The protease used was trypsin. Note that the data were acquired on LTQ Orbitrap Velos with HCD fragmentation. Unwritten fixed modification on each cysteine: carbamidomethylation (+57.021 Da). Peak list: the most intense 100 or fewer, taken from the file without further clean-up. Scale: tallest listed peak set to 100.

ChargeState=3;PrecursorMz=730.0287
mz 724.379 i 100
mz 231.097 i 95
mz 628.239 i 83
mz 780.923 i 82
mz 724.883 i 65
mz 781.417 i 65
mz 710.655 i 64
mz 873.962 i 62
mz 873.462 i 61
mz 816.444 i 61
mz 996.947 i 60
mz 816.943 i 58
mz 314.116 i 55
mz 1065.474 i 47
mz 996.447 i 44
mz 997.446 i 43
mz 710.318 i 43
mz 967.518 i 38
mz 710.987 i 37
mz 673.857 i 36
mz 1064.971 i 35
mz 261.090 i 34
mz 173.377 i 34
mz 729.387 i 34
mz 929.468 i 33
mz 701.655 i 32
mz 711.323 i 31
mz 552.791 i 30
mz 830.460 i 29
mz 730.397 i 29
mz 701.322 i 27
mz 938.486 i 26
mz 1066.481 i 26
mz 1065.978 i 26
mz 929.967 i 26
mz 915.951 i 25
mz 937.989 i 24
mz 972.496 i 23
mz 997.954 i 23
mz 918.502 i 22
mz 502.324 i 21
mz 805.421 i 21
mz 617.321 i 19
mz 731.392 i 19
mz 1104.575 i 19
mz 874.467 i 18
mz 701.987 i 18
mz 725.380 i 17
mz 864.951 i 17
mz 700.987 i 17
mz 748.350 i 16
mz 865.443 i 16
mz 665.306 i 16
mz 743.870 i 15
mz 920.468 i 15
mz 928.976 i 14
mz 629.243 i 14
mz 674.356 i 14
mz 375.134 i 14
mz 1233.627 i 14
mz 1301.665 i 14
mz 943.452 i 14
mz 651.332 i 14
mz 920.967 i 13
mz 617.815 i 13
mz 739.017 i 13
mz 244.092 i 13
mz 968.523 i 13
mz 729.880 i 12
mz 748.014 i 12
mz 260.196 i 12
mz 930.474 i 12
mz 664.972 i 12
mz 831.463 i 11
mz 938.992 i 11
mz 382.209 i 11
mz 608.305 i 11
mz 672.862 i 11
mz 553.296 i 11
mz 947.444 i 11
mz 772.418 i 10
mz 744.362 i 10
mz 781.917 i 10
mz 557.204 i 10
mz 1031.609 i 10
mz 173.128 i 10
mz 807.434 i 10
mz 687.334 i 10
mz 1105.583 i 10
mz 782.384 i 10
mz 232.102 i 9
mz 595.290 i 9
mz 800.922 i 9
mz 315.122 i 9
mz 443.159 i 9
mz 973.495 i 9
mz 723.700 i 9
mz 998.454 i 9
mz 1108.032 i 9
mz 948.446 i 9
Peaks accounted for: y2 260.196; y4 502.324; y7 830.460; y8 967.518; y9 1104.575; y9^2 552.791; y10 1233.627; y10^2 617.321; y11^2 673.857; y12^2 724.379; y13^2 780.923; y14^2 816.444; y15^2 873.462; y16^2 937.989; b3 314.116; b4 443.159; b5 557.204; b6 628.239; y10-H2O^2 608.305; y13-NH3^2 772.418; y14-H2O^2 807.434; y15-NH3^2 864.951; y16-H2O^2 928.976; y16-NH3^2 929.468; EN internal 244.092; ME internal 261.090; MEN internal 375.134; b3 13C 315.122; y9^2 13C 553.296; b6 13C 629.243; y11^2 13C 674.356; y12^2 13C 724.883; y12^2 13C2 725.380; y14^2 13C 816.943; y7 13C 831.463; y15^2 13C 873.962; y15^2 13C2 874.467; y16-NH3^2 13C 929.967; y16-NH3^2 13C2 930.474; y16^2 13C 938.486; y16^2 13C2 938.992; y8 13C 968.523; y9 13C 1105.583
Proposed sequence: [-17.0265]-QAMENALTIEHHVNDELLK
Probability: 99%
Mods: cyclisation to pyroglutamate on the N-terminus
Chemical formula: C94H150N26O32S
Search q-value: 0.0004
Order not shown by the fragments: Q1-M3, V13-D15, E16-L17, L18-K19